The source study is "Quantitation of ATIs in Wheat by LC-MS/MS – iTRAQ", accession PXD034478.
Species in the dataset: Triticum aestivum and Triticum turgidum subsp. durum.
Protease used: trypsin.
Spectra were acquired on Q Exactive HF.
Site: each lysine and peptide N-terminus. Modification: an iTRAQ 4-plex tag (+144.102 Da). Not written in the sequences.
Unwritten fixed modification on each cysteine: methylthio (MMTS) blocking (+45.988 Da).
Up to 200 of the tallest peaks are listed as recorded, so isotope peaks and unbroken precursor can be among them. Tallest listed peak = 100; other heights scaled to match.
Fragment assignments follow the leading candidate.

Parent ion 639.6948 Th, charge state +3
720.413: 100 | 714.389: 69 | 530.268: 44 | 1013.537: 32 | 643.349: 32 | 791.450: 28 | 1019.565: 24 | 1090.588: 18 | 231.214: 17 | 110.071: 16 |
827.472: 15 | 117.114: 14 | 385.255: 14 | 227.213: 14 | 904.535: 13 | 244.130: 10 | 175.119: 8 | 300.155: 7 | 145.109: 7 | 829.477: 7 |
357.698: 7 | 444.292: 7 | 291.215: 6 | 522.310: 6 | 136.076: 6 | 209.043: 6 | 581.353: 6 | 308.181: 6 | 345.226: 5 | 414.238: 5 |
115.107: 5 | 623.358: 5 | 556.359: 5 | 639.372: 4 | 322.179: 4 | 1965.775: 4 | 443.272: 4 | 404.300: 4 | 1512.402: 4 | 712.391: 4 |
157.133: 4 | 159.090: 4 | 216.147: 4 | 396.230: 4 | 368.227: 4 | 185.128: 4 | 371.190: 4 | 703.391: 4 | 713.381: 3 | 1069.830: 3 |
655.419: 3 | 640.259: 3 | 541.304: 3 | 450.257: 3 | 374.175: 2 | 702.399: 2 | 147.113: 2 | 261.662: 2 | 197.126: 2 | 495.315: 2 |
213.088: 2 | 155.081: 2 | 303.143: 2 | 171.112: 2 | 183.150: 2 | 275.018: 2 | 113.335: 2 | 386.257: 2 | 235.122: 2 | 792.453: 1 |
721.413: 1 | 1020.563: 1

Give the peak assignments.
mz,ion
175.119,y1 +R
385.255,y3 +PI
522.310,y4 +H
261.662,y4++
623.358,y5 +T
720.413,y6 +P
791.450,y7 +A
396.230,y7++
904.535,y8 +L
1019.565,y9 +D
1090.588,y10 +A
216.147,b1 +A
530.268,b4 +AQD
643.349,b5 +I
714.389,b6 +A
827.472,b7 +L
1013.537,b9 +AD
368.227,y3-NH3
702.399,y6-H2O
703.391,y6-NH3
157.133,internal IA-CO
185.128,internal IA
300.155,internal DIA
371.190,internal ALAD
110.071,imm(H)
145.109,cleaved tag
115.107,reporter ion
117.114,reporter ion
386.257,y3 M+1
721.413,y6 M+1
792.453,y7 M+1
1020.563,y9 M+1

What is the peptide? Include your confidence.
  AAQDIALADLAPTHPIR, 99%

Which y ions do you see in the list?
y1, y3, y4, y5, y6, y7, y8, y9 and y10.

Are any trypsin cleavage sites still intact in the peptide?
No.

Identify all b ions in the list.
b1, b4, b5, b6, b7 and b9.

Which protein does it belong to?
14-3-3 domain-containing protein (TRITD_4Bv1G085890, A0A9R0T6B1, Triticum turgidum), residues 164 to 180; it is shared, with other genes numbering 2.